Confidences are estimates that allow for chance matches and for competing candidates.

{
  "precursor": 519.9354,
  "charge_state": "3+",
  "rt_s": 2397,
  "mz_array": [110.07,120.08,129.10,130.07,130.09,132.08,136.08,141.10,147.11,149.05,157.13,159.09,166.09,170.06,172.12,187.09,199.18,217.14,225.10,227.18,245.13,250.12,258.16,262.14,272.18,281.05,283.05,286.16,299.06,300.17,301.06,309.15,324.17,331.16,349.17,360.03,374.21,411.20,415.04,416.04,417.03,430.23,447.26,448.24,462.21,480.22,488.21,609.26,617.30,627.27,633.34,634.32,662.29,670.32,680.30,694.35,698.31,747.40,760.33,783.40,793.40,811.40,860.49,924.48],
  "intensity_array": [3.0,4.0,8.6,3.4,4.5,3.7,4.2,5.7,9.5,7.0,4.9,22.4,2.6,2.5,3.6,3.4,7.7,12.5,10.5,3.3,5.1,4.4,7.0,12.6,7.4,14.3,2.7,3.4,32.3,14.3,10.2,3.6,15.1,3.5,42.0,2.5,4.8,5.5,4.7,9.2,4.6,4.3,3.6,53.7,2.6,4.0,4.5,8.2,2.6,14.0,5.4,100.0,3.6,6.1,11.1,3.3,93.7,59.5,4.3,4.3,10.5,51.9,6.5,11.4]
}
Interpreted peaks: 147.11 [y1], 262.14 [y2], 349.17 [y3], 448.24 [y4], 634.32 [y5], 747.40 [y6], 374.21 [y6^2], 860.49 [y7], 225.10 [b2], 324.17 [b3], 411.20 [b4], 627.27 [b6], 698.31 [b7], 811.40 [b8], 924.48 [b9], 129.10 [y1-H2O], 130.09 [y1-NH3], 331.16 [y3-H2O], 166.09 [y3-H2O^2], 430.23 [y4-H2O], 617.30 [y5-NH3], 309.15 [y5-NH3^2], 480.22 [b5-H2O], 609.26 [b6-H2O], 680.30 [b7-H2O], 670.32 [a7], 783.40 [a8], 199.18 [internal II-CO], 227.18 [internal II], 258.16 [internal WV-CO], 272.18 [internal IW-CO], 286.16 [internal WV], 300.17 [internal IW], 488.21 [internal WVSN[Deamidated]], 110.07 [imm(H)], 159.09 [imm(W)]
Best candidate: SHVSSEAIIWVSN[Deamidated]K 0.99
Mods: deamidation on N13; Calculated mass: 1556.7835 Da; Matched intensity: 78%; Backbone bonds with an ion: 11 of 13; Organism: Homo sapiens; Neutral mass: 1556.784 Da; Residues whose order the peaks leave open: S1-H2, S5-E6

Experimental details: The analysed material came from Homo sapiens. Protein digestion was performed with trypsin. Frag. method: HCD.